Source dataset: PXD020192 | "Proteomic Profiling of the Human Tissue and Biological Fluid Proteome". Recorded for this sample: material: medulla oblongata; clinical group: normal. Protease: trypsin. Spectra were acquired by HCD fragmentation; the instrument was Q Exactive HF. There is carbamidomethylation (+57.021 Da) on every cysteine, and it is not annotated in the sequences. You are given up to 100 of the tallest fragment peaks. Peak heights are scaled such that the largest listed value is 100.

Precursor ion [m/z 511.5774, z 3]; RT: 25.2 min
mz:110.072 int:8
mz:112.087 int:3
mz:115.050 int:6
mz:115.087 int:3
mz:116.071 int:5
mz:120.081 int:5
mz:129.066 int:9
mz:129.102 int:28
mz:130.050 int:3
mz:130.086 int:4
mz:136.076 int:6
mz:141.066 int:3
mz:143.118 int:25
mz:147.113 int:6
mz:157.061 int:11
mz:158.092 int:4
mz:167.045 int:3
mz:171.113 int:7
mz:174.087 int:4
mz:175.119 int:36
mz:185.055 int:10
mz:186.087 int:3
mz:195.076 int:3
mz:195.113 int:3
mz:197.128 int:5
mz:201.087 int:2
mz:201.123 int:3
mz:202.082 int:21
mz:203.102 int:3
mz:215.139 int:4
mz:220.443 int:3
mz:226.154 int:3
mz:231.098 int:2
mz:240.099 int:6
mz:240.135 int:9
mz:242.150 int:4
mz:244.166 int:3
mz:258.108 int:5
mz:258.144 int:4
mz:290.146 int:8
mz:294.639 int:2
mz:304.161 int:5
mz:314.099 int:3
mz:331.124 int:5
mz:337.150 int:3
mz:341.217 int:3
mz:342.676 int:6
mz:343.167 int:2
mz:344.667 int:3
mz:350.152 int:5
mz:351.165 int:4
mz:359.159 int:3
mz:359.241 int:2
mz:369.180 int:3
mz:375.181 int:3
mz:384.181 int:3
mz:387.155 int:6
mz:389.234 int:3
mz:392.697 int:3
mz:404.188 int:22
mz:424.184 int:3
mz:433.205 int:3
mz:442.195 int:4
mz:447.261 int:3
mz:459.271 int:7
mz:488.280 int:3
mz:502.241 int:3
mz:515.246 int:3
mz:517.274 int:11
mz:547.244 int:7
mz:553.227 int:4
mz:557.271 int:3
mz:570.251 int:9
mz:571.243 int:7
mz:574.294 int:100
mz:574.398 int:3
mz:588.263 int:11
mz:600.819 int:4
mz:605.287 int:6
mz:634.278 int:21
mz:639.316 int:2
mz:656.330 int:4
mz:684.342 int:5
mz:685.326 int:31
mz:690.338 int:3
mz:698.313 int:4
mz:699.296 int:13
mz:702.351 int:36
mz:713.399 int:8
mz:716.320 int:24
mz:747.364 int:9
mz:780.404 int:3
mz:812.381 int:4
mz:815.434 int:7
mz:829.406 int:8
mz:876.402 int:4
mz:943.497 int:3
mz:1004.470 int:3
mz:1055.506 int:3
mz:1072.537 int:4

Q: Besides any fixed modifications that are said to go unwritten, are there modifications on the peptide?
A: No.

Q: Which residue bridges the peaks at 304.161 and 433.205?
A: A gap of 129.044 fits glutamate (E), residue mass 129.043.

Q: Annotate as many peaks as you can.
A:
m/z 175.119: y1
m/z 304.161: y2
m/z 433.205: y3
m/z 547.244: y4
m/z 634.278: y5
m/z 747.364: y6
m/z 876.402: y7
m/z 1004.470: y9
m/z 171.113: b2
m/z 158.092: y1-NH3
m/z 639.316: b7-H2O
m/z 143.118: a2
m/z 244.166: a3
m/z 112.087: immonium R-NH3

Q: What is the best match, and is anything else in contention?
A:
1. AVTEQGAELSNEER [0.99]
Looks chimeric with: SNEKEQLQGLNDR, charge 3, m/z 510.92; its peaks: b2 202.082, y2 290.146, b3 331.124, y3 404.188, y4 517.274, y5 574.294, b5 588.263, y6 702.351, b6 716.320, y7 815.434, b7 829.406, y8 943.497, y9 1072.537